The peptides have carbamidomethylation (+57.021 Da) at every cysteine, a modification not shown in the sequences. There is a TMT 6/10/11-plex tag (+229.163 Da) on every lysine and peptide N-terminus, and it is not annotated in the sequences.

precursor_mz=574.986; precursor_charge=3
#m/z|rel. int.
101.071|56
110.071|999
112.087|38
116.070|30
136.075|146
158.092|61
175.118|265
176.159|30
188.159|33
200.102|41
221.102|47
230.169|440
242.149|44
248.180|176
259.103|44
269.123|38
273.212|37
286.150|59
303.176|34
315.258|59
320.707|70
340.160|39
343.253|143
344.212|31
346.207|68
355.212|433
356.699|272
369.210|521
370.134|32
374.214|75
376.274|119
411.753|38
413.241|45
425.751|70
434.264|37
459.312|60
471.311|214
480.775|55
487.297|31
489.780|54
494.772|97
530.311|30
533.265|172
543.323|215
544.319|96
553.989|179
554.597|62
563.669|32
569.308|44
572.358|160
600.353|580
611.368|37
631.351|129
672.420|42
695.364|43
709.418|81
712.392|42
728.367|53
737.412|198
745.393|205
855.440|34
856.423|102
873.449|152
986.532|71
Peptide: IQEHLQNSGLAQR [99%]
PTMs: only the fixed ones
Formula: C70[13C]4H124N23[15N]O23
Calculated monoisotopic mass: 1721.9376 Da
Matched intensity: 66%
Cleavages seen: 12 of 12
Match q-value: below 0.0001
Protein: Huntingtin (Htt, P42859)
Organism: Mus musculus
Residues the ladder does not order: none
Marked peaks: 101.071 imm(Q), 110.071 imm(H), 112.087 imm(R-NH3), 158.092 y(1)-NH3, 175.118 y(1), 200.102 int AQ, 230.169 cleaved tag, 242.149 int LQ, 259.103 int NSG, 286.150 y(2)-NH3, 303.176 y(2), 315.258 a(1), 343.253 b(1), 369.210 b(4)++, 374.214 y(3), 425.751 b(5)++, 471.311 b(2), 480.775 b(6)-H2O++, 487.297 y(4), 489.780 b(6)++, 544.319 y(5), 569.308 prec-NH3+++, 572.358 a(3), 600.353 b(3), 631.351 y(6), 709.418 a(4), 728.367 y(7)-NH3, 737.412 b(4), 745.393 y(7), 855.440 y(8)-H2O, 856.423 y(8)-NH3, 873.449 y(8), 986.532 y(9)

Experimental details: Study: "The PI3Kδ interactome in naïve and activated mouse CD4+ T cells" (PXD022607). The sample under study is from Mus musculus. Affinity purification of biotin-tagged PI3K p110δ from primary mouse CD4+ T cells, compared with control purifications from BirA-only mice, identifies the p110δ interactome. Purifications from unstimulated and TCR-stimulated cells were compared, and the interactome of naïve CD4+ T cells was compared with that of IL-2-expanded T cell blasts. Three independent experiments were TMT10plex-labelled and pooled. Proteolysis was carried out with trypsin. The spectra come from Q Exactive Plus, and fragmentation was by HCD.